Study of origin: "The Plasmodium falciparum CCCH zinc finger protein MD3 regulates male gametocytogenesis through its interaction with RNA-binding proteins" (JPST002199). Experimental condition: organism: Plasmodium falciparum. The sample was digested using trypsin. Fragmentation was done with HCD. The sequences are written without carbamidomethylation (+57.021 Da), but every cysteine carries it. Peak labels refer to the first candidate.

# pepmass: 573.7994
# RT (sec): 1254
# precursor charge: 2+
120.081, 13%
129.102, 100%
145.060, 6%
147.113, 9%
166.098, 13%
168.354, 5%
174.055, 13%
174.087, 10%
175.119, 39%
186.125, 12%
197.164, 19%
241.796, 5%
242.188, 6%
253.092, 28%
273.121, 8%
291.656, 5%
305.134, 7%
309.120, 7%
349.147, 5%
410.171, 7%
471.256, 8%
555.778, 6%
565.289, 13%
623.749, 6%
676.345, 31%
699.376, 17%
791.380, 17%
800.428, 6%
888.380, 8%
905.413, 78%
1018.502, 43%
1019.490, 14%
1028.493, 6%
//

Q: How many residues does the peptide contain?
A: Residue count: 9.

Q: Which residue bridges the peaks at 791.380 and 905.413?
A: The spacing of 114.033 matches asparagine (N), whose residue mass is 114.043.

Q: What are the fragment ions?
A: 175.119 [y1]; 242.188 [b2]; 273.121 [y2-NH3]; 471.256 [b4]; 565.289 [precursor-NH3++]; 676.345 [y5]; 791.380 [y6]; 888.380 [y7-NH3]; 905.413 [y7]; 1018.502 [y8]

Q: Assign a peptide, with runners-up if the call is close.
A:
- KINDCIIDR | 99%

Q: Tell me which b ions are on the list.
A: b2 and b4.

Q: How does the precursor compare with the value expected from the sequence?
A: The error is -1.8 ppm relative to the theoretical m/z of 573.8004.

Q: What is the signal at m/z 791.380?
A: For m/z 791.380, the assignment is y6: the last 6 residues (DCIIDR), charge 1+.